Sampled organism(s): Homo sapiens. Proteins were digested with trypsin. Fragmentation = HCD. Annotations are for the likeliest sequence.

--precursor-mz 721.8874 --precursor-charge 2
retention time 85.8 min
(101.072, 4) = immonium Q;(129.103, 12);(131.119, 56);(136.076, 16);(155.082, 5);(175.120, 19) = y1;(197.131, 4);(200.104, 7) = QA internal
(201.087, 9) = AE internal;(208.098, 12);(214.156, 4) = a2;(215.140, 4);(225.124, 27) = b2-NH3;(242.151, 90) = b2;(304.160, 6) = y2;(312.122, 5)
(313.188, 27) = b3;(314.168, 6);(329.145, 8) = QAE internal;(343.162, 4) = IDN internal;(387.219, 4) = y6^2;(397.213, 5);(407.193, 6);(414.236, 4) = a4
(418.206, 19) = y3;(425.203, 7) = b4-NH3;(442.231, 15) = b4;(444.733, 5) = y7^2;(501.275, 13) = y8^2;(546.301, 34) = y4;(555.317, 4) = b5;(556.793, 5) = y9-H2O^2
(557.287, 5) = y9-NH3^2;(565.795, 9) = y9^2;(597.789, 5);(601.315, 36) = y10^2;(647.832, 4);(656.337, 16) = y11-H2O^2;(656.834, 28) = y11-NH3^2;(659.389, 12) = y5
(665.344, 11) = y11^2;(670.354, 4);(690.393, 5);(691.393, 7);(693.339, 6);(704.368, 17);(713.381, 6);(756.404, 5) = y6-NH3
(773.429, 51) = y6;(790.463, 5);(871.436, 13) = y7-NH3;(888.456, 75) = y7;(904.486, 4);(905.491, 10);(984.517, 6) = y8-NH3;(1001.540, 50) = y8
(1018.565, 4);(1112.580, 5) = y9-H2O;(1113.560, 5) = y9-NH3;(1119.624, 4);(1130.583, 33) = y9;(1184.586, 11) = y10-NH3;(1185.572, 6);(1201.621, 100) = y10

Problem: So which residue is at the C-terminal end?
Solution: Arginine, symbol R.

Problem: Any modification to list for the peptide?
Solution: Yes, this peptide has deamidation on Q11.

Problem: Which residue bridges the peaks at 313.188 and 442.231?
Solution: It works out to 129.043, which fits glutamate (E) (residue mass 129.043).

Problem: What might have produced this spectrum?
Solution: LQAEIDNIKNQ(+0.98)R, 0.98

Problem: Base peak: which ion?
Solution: The signal at m/z 1201.621 is annotated y10: the last 10 residues (AEIDNIKNQR), charge 1+.

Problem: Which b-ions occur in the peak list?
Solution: b2, b3, b4 and b5.